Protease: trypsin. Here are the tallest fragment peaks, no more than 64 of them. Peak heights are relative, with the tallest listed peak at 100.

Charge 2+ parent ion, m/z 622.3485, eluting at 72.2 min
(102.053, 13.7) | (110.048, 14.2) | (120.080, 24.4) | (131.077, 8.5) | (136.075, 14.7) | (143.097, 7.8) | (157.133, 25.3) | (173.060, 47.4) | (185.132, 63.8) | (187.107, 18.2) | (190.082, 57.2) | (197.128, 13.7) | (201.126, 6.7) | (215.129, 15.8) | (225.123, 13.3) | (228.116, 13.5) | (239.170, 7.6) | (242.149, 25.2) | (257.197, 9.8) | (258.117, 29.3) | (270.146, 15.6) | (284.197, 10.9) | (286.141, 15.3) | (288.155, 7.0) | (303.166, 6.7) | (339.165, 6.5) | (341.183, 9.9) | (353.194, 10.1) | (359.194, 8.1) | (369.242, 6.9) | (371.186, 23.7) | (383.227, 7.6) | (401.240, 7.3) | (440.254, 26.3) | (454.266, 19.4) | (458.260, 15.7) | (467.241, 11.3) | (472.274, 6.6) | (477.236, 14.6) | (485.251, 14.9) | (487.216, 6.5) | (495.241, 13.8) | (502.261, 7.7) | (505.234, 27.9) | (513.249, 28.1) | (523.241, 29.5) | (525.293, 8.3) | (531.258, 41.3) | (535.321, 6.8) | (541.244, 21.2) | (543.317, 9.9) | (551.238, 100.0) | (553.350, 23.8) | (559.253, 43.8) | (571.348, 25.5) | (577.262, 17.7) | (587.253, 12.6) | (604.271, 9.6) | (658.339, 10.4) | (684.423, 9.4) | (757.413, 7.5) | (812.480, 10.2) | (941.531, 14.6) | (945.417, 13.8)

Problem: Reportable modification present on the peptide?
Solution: No, there is none to report.

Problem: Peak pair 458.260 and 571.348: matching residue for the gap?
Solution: The interval measures 113.088 and matches leucine or isoleucine (L/I), residue mass 113.084.

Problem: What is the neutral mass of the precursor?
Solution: (m/z − 1.00728) × 2 = 1242.682 Da.

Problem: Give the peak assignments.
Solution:
190.082,y(2) +NG
303.166,y(3) +L
185.132,b(2) +IA
284.197,b(3) +V
458.260,b(5) +SS
571.348,b(6) +I
684.423,b(7) +L
812.480,b(8) +Q
941.531,b(9) +E
286.141,y(3)-NH3
440.254,b(5)-H2O
157.133,a(2)
270.146,SSI-H2O internal
288.155,SSI internal
401.240,SSIL internal

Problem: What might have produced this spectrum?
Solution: IAVSSILQELNG, probability 99%